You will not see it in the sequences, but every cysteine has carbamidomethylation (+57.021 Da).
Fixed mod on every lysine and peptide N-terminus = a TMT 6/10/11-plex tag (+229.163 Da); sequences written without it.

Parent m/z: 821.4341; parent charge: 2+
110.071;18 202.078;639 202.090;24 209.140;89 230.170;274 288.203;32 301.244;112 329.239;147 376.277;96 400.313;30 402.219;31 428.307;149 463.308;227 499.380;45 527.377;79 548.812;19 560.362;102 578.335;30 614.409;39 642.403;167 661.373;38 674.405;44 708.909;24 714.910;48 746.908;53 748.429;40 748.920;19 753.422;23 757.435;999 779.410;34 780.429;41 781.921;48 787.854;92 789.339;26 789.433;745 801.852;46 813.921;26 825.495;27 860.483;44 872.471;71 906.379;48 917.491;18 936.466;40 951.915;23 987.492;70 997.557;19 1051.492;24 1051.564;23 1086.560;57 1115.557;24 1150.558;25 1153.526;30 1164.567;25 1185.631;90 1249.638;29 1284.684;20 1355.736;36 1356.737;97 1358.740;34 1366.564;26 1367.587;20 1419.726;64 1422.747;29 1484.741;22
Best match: VVVDM(+15.99)QM(+15.99)DSK
How sure: very high
Elemental formula: C63[13C]8H122N14[15N]2O23S2 | Calculated monoisotopic mass: 1640.8519 Da | Precursor mass error: +1.0 ppm | Backbone bonds with an ion: 9 of 9 | Measured neutral mass: 1640.854 Da
Annotation:
230.17 tag ion
301.24 a1
329.24 b1
376.28 y1
400.31 a2
428.31 b2
463.31 y2
499.38 a3
527.38 b3
578.34 y3
614.41 a4
642.40 b4
661.37 y4-CH4SO
789.43 b5
917.49 b6
936.47 y6-CH4SO
1051.49 y7-CH4SO
1115.56 b8-CH4SO
1150.56 y8-CH4SO
1249.64 y9-CH4SO

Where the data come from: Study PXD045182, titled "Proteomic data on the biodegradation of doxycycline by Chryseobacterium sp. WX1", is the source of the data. The specimen is from Chryseobacterium sp. P567. Recorded for this sample: strain: WX1; material: cells; time: 24 h; medium: doxycycline degradation medium. Digestion: trypsin. Instrument: Orbitrap Exploris 480 (fragmentation by HCD).